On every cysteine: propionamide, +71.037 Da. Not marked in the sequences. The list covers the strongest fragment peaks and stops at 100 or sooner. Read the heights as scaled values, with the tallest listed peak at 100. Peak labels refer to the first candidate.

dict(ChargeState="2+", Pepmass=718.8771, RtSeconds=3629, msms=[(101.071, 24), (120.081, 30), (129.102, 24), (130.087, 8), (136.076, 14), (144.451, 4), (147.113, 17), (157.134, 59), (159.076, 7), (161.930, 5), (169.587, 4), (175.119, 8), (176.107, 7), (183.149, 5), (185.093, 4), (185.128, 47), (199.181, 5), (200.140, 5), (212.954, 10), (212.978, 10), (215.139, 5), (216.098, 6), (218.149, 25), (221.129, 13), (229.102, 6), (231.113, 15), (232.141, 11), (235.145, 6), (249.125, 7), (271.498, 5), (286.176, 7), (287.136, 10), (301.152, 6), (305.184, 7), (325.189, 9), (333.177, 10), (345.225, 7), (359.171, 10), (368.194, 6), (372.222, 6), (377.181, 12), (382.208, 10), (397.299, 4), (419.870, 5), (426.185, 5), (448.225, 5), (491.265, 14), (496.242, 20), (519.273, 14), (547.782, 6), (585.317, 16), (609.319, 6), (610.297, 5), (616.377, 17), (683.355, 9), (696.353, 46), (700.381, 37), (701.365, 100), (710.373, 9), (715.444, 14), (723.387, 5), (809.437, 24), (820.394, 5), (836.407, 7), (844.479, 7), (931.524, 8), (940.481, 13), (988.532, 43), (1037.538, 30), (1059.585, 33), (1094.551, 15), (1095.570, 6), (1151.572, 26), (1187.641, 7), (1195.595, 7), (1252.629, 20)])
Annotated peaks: y1 (147.113); y2 (218.149); y3 (333.177); y4 (496.242); y5 (609.319); y6 (696.353); y7 (809.437); y8 (940.481); y9 (1037.538); y9++ (519.273); y10 (1094.551); y10++ (547.782); y11 (1151.572); y12 (1252.629); y13++ (683.355); b2 (185.128); b3 (286.176); y1-H2O (129.102); y1-NH3 (130.087); y2-H2O (200.140); b4-H2O (325.189); b5-H2O (382.208); b7-H2O (610.297); b8-H2O (723.387); a2 (157.134); prec-NH3++ (710.373); int(TG) (159.076); int(LT) (215.139); int(TGG) (216.098); int(PM) (229.102); immonium Y (136.076)
Leading candidate: ALTGGPMISIYDAK
Est. probability: 99%
Lower-ranked matches: nothing close
Formula: C64H105N15O20S | Calculated mass: 1435.7381 Da | Intensity explained: 47% | Protein match: N-terminal asparagine amidase (NTAN1, A0A3Q1MLS7) | Residues: 298-311 | Taxon: Bos taurus | Order taken from the database: none

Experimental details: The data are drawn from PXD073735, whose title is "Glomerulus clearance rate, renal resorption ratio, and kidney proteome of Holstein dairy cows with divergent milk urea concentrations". Origin (species): Bos taurus. Sample details: strain: German Holstein; material: kidney cortex and medulla; medium: total mixed ration, 15% crude protein. Digestion: trypsin. Instrument: Q Exactive HF.